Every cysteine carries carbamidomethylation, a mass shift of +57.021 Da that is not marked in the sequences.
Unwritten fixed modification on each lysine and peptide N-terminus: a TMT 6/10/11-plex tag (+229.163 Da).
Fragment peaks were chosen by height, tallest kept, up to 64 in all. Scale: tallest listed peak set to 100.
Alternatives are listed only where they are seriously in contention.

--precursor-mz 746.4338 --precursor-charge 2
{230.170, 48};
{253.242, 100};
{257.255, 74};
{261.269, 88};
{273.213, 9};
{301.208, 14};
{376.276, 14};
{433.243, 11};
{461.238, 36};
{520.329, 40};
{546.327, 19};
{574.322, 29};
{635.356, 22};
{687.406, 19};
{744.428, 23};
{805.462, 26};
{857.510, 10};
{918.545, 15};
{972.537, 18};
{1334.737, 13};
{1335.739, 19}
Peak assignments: 230.170 [cleaved tag]; 273.213 [a1]; 301.208 [b1]; 376.276 [y1]; 433.243 [a2]; 461.238 [b2]; 520.329 [y3]; 546.327 [a3]; 574.322 [b3]; 635.356 [y4]; 687.406 [b4]; 744.428 [b5]; 805.462 [y6]; 857.510 [b6]; 918.545 [y7]; 972.537 [b7]
Match: ACIIGLDGSK (secure, 99%)
Chemical formula: C59[13C]8H116N14[15N]2O19S
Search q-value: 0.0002
Order not fixed by the main ion series: G8-S9

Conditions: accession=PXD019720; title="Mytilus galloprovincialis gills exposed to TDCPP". The sample was obtained from Mytilus galloprovincialis. Sample details: run type: fraction series; material: gills; mixed conditions: control, solvent control (acetone) and TDCPP 10 µg/L at 7 and 28 days; extract: high pH reversed-phase peptide fraction; fraction: fraction 6. The protease here was trypsin. The experiment used LTQ Orbitrap Elite as its mass spectrometer.